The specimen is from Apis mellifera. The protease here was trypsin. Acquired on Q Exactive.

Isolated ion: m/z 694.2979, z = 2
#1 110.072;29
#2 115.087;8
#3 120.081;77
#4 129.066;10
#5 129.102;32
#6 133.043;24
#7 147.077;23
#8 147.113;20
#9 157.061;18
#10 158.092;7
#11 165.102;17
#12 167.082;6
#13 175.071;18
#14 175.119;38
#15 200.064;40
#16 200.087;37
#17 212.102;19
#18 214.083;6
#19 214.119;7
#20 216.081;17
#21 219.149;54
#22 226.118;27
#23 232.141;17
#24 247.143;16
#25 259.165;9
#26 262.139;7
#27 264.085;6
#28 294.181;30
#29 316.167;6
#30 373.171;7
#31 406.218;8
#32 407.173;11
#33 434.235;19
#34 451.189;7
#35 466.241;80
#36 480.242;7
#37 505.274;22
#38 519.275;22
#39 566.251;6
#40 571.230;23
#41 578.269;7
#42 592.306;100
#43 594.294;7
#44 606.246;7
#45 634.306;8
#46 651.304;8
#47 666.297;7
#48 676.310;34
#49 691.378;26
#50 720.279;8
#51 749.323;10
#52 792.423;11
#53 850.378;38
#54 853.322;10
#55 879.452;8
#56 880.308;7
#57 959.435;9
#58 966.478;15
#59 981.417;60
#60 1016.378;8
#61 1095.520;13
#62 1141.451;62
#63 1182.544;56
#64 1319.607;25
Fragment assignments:
  147.113 y1+ +K
  262.139 y2+ +D
  519.275 y4+ +KE
  634.306 y5+ +D
  749.323 y6+ +D
  850.378 y7+ +T
  981.417 y8+ +M
  1141.451 y9+ +C(cam)
  571.230 y9++
  247.143 b2+ +VF
  407.173 b3+ +C(cam)
  129.102 y1-H2O+
  373.171 y3-H2O+
  219.149 a2+
  120.081 F immonium
  133.043 C(cam) immonium
Best match: VFC(cam)MTDDKEDK [0.99]
Molecular formula: C57H90N14O22S2
Monoisotopic mass: 1386.5796 Da
Mass error: +1.2 ppm
Cleavages seen: 8 of 10
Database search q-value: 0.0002
Species: Apis mellifera
Neutral mass: 1386.581 Da
Another precursor seems to contribute: SSGSNDTLHSESSTVSASATR [z=3] - b2+ 175.071, y1+ 175.119, y4+ 434.235, y5+ 505.274, y6+ 592.306, y8+ 792.423, y9+ 879.452, y10+ 966.478, y11+ 1095.520